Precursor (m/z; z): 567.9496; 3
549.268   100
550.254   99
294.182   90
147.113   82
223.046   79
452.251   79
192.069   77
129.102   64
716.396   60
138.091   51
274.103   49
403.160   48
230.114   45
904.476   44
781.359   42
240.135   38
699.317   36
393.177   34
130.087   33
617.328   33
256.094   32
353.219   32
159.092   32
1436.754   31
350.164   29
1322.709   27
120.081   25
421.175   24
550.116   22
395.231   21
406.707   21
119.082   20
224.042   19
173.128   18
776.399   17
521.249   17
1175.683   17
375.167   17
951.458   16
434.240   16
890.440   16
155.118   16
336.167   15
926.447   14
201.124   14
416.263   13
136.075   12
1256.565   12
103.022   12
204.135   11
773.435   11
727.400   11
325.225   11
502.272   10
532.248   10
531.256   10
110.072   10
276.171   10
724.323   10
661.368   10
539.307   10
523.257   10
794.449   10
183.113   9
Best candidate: HRFEELNDSQWLK, probability 99%
Calculated mass: 1700.8271 Da | Matched intensity: 22% | Organism: Bacillus subtilis | Measured neutral mass: 1700.827 Da
Marked peaks:
| m/z | ion |
|---|---|
| 147.113 | y1 |
| 661.368 | y5 |
| 776.399 | y6 |
| 890.440 | y7 |
| 502.272 | y8^2+ |
| 699.317 | b5 |
| 350.164 | b5^2+ |
| 406.707 | b6^2+ |
| 926.447 | b7 |
| 521.249 | b8^2+ |
| 1256.565 | b10 |
| 129.102 | y1-H2O |
| 130.087 | y1-NH3 |
| 110.072 | imm. H |
| 120.081 | imm. F |
| 159.092 | imm. W |

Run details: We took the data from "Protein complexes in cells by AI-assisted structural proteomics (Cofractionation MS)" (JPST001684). Source species: Bacillus subtilis subsp. subtilis str. 168. Sample details: strain: 168. Peptides were generated by digestion with trypsin. Data were collected on Q Exactive.